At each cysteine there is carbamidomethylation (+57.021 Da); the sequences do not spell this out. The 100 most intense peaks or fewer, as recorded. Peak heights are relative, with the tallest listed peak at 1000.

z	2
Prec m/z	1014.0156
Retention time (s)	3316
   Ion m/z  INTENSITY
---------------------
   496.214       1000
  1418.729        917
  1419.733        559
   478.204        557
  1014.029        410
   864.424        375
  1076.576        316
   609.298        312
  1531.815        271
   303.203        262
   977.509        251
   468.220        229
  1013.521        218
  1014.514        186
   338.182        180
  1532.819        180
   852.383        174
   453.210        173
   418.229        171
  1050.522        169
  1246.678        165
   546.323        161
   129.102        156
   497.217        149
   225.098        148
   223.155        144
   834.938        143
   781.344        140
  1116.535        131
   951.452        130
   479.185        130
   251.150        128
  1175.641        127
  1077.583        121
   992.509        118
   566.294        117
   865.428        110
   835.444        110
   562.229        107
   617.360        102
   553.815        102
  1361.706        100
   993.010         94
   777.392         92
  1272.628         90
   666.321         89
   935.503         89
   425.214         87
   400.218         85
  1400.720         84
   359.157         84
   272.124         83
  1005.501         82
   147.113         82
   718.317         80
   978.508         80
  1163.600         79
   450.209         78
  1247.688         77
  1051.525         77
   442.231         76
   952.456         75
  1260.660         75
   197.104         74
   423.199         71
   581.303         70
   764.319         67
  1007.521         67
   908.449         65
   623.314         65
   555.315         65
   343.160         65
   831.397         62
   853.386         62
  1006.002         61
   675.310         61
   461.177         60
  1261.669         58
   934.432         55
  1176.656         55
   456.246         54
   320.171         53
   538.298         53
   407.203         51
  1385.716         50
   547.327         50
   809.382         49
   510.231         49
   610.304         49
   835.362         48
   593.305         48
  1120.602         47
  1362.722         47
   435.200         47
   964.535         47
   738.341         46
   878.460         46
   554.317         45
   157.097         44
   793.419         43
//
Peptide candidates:
1) [Carbamyl]-DLSHIGDAVVISCAKDGVK: confident, 99%
Elemental formula: C85H143N25O30S
Monoisotopic mass: 2026.0153 Da
Protein match: Proliferating cell nuclear antigen (PCNA, P12004)
Organism: Homo sapiens
Measured neutral mass: 2026.017 Da
Explained peaks: 147.113 y1, 303.203 y3, 418.229 y4, 546.323 y5, 617.360 y6, 777.392 y7, 864.424 y8, 977.509 y9, 1076.576 y10, 1175.641 y11, 1246.678 y12, 1361.706 y13, 1418.729 y14, 1531.815 y15, 834.938 y16++, 878.460 y17++, 272.124 b2, 359.157 b3, 496.214 b4, 609.298 b5, 666.321 b6, 781.344 b7, 852.383 b8, 951.452 b9, 1050.522 b10, 1163.600 b11, 129.102 y1-H2O, 400.218 y4-H2O, 1400.720 y14-H2O, 478.204 b4-H2O, 468.220 a4, 581.303 a5, 1005.501 precursor-NH3++, 157.097 GV internal, 197.104 SH-CO internal, 223.155 HI-CO internal, 225.098 SH internal, 251.150 HI internal, 320.171 LSH-H2O internal, 338.182 LSH internal, 343.160 GDAV internal, 423.199 HIGD internal, 497.217 b4 M+1, 547.327 y5 M+1, 610.304 b5 M+1, 835.444 y16++ M+1, 853.386 b8 M+1, 865.428 y8 M+1, 952.456 b9 M+1, 978.508 y9 M+1, 1006.002 precursor-NH3++ M+1, 1051.525 b10 M+1, 1077.583 y10 M+1, 1247.688 y12 M+1, 1419.733 y14 M+1, 1532.819 y15 M+1

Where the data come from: This sample is of Homo sapiens origin. Sample conditions: clinical group: histologically normal; time: fetal; material: ovary; extract: basic reversed-phase peptide fractionation; method: basic reversed-phase fractionation, LTQ Orbitrap Elite; fraction: 11. Enzymatic digestion was performed using trypsin. Fragmentation: HCD.